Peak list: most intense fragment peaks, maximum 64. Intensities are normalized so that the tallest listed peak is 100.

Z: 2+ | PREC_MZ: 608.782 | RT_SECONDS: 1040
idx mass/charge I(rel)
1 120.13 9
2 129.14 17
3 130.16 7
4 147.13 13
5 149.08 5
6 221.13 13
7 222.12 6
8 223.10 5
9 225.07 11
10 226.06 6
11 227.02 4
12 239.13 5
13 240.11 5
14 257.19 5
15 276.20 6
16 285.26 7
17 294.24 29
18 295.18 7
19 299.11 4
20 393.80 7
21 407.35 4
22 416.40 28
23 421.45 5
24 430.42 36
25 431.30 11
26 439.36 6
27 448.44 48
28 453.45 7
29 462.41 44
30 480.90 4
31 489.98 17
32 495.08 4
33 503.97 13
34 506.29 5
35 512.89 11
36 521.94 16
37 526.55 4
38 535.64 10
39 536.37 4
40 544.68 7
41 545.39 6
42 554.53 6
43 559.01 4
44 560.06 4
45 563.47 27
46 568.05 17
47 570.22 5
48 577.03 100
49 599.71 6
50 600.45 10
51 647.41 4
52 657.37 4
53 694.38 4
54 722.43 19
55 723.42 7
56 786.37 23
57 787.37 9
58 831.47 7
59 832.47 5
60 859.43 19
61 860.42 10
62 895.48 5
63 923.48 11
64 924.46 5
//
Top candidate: M[Oxidation]REHSEHFK 98%
PTMs: oxidation on M1; Formula: C51H77N17O16S; Share of listed intensity explained: 30%; Bonds covered: 5 of 8; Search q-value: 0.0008; Protein's organism: Trypanosoma brucei; Precursor neutral mass: 1215.549 Da; Order not fixed by the main ion series: M1-H4
Peak annotations:
y1	147.13
y2	294.24
y3	431.30
y5	647.41
b4	570.22
b5	657.37
b6	786.37
b7	923.48
b7^2	462.41
y1-H2O	129.14
y7-H2O^2	448.44
y8^2 or b8^2	535.64
b6+i	787.37
b7+i	924.46

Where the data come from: Material from Trypanosoma brucei was analysed. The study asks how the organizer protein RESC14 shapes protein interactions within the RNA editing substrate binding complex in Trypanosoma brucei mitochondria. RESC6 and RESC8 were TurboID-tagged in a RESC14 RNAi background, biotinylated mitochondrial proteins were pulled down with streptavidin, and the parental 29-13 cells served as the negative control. Experimental condition: strain: procyclic form 29-13; material: mitochondrial extract; extract: streptavidin pulldown of biotinylated proteins; genotype: RESC8-TurboID, RESC14 RNAi. For digestion, trypsin was used. Fragmentation by HCD; spectra measured on Orbitrap Fusion Lumos. MS2 resolution: low (0.5 m/z tolerance).